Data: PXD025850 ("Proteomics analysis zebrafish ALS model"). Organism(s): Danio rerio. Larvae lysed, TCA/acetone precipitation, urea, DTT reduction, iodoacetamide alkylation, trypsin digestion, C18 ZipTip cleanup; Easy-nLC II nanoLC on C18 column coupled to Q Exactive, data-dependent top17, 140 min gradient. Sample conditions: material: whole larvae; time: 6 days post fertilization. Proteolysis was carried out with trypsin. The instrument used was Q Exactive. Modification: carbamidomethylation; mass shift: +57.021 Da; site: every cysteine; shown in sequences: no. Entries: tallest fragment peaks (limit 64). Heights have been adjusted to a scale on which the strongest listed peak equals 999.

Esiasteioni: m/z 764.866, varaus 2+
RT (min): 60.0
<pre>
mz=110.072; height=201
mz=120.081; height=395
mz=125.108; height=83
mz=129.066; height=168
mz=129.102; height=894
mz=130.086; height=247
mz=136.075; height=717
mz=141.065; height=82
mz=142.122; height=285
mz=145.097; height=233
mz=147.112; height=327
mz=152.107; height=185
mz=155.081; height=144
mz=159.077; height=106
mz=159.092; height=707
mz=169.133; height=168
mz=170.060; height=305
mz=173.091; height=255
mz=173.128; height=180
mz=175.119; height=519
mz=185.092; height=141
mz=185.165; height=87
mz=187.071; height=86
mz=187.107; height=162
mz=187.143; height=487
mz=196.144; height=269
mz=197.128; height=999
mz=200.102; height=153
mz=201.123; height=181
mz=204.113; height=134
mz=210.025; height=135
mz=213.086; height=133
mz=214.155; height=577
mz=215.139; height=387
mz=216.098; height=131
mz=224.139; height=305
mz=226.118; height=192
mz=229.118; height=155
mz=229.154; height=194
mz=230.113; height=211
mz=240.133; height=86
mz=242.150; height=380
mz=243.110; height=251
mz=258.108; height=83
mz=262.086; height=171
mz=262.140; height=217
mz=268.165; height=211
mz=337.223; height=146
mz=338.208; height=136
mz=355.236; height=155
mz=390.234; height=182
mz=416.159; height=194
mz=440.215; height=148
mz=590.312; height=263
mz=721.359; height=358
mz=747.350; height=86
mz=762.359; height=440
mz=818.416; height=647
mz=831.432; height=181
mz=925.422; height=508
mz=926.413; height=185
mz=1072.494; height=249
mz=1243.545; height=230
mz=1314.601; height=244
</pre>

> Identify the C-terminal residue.
Lysine, written K.

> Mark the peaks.
147.112: y1 +K, 262.140: y2 +D, 390.234: y3 +K, 590.312: y5 +AE, 762.359: y7 +GD, 925.422: y8 +Y, 1072.494: y9 +F, 1243.545: y11 +GN, 1314.601: y12 +A, 215.139: b2 +LT, 129.102: y1-H2O, 130.086: y1-NH3, 197.128: b2-H2O, 268.165: b3-H2O, 440.215: b5-NH3, 187.143: a2, 230.113: int. TAG, 243.110: int. AGN, 120.081: immonium F, 136.075: immonium Y

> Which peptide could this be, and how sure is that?
1. LTAGNFYGDAEKDK 99%